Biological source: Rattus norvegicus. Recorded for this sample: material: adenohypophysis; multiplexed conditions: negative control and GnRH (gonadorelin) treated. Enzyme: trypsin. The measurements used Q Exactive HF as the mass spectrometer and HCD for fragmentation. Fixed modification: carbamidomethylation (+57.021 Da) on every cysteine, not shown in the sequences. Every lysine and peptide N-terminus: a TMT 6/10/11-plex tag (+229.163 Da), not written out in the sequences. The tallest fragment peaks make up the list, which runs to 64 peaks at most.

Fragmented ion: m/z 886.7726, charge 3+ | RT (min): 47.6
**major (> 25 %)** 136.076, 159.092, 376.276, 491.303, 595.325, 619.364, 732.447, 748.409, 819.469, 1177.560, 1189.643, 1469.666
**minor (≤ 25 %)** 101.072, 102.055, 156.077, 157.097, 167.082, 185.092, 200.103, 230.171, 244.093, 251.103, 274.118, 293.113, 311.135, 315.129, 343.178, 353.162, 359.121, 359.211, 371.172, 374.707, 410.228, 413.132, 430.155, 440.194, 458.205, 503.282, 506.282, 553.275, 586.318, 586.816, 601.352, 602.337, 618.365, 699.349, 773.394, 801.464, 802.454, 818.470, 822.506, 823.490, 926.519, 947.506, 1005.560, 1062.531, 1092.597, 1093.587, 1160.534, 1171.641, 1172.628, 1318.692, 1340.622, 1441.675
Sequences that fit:
1) EFLEAQDDYEPSWSLQDK (prob. 99%)
Modifications: only the fixed ones
Share of listed intensity explained: 83%
Backbone bonds with an ion: 14 of 17
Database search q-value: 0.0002
From protein: ADP-ribosylation factor GTPase-activating protein 1 (Arfgap1, Q62848)
Residues whose order the peaks leave open: A5-Q6, W13-S14, L15-Q16
What each peak is:
101.072 → imm(Q)
102.055 → imm(E)
136.076 → imm(Y)
157.097 → internal PS-28
159.092 → imm(W)
167.082 → internal PS-18
185.092 → internal PS
200.103 → internal AQ
230.171 → whole tag
244.093 → internal QD
274.118 → internal SW
293.113 → internal YE
315.129 → internal AQD
353.162 → internal PSW-18
359.121 → internal QDD
359.211 → b1
371.172 → internal PSW
376.276 → y1
430.155 → internal AQDD
458.205 → internal PSWS
491.303 → y2
503.282 → y6(2+)
506.282 → b2
586.318 → y8-18(2+)
586.816 → y8-17(2+)
595.325 → y8(2+)
601.352 → b3-18
602.337 → y3-17
619.364 → b3
699.349 → internal PSWSLQ
732.447 → y4
748.409 → b4
801.464 → y5-18
802.454 → y5-17
947.506 → b6
1005.560 → y6
1062.531 → b7
1092.597 → y7
1160.534 → b8-17
1171.641 → y8-18
1177.560 → b8
1189.643 → y8
1318.692 → y9
1340.622 → b9
1441.675 → a10
1469.666 → b10